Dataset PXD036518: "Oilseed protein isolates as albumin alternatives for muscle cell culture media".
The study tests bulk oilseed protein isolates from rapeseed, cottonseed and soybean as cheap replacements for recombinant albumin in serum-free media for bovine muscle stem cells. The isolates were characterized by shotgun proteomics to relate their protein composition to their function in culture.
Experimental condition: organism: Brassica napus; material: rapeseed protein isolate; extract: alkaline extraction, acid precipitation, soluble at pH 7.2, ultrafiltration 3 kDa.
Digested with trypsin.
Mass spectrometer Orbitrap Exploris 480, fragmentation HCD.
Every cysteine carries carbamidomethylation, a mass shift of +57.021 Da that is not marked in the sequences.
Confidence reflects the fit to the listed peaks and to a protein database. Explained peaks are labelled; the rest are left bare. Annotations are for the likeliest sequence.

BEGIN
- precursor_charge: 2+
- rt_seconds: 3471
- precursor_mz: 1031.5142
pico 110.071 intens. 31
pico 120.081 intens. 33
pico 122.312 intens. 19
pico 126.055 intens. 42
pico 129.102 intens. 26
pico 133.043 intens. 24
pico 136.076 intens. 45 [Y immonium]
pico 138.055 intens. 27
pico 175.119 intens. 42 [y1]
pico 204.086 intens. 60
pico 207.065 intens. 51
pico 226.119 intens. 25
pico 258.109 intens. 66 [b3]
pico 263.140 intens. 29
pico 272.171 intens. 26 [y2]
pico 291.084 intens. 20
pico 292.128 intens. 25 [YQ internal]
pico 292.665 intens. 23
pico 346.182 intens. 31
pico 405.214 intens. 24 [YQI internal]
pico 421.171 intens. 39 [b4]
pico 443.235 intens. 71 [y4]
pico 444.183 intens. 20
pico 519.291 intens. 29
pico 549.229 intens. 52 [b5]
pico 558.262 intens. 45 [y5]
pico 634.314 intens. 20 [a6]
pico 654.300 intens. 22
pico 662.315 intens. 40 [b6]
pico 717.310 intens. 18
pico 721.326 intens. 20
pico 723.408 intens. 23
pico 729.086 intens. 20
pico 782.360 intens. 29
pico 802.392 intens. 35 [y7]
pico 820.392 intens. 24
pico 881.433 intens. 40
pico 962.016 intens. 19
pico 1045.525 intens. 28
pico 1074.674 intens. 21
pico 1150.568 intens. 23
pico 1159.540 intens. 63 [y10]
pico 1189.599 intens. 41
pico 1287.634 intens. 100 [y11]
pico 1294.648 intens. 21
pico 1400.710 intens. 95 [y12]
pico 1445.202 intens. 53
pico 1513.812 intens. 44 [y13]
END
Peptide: DAAYQIIKDELMLDGNPR
Confidence in the match: 99%
Mods: none
Calculated monoisotopic mass: 2061.0201 Da
Cleavages seen: 11 of 17
Precursor neutral mass: 2061.014 Da
Order not shown by the fragments: D1-A3, D9-L11, M12-L13, G15-N16